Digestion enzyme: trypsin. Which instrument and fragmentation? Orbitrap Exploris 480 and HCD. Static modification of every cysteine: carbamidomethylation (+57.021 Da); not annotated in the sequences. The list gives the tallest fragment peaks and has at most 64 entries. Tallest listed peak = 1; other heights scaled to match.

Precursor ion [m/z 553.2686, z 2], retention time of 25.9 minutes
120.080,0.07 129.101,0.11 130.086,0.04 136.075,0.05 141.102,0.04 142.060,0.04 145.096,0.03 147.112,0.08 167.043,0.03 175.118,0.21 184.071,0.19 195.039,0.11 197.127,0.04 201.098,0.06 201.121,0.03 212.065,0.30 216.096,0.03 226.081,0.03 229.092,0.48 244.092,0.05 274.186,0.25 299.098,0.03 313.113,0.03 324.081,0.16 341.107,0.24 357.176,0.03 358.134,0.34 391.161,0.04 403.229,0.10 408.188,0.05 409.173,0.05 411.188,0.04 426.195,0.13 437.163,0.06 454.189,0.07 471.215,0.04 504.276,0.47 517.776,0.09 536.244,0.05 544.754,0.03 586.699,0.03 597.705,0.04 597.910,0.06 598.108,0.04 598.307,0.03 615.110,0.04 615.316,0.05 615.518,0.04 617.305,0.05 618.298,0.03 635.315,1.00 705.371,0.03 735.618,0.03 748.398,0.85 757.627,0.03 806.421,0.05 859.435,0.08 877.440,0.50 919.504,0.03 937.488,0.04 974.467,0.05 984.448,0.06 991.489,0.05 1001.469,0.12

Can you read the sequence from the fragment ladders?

Neutral mass 1104.523 Da (precursor m/z 553.2686, 2+).

y series | from C-terminus | start H2O + H+ (19.018):
y1 175.118: +156.100 = R
y2 274.186: +99.068 = V
y3 403.229: +129.043 = E
y4 504.276: +101.047 = T
y5 635.315: +131.039 = M
y6 748.398: +113.083 = L/I
y7 877.440: +129.042 = E
y8 991.489: +114.049 = N
From the last y ion to the whole peptide (MH+): 114.04 = N

b series from the N-terminal end, starting value H+ (1.007):
b2 229.092: +228.085 = possibly M + P, or N + N
b3 358.134: +129.042 = E
b4 471.215: +113.081 = L/I

Record: peptide NNELMTEVR, matched; mass 1104.523 Da, calculated. The masses do not tell L from I, so that choice is not read from the ladders.

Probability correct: 99%
Assigned peaks: 175.118 = y1; 274.186 = y2; 403.229 = y3; 504.276 = y4; 635.315 = y5; 748.398 = y6; 877.440 = y7; 991.489 = y8; 229.092 = b2; 358.134 = b3; 471.215 = b4; 617.305 = y5-18; 859.435 = y7-18; 212.065 = b2-17; 341.107 = b3-17; 454.189 = b4-17; 201.098 = a2; 544.754 = parent-17(2+); 216.096 = internal NE-28; 226.081 = internal NE-18; 244.092 = internal NE; 357.176 = internal NEL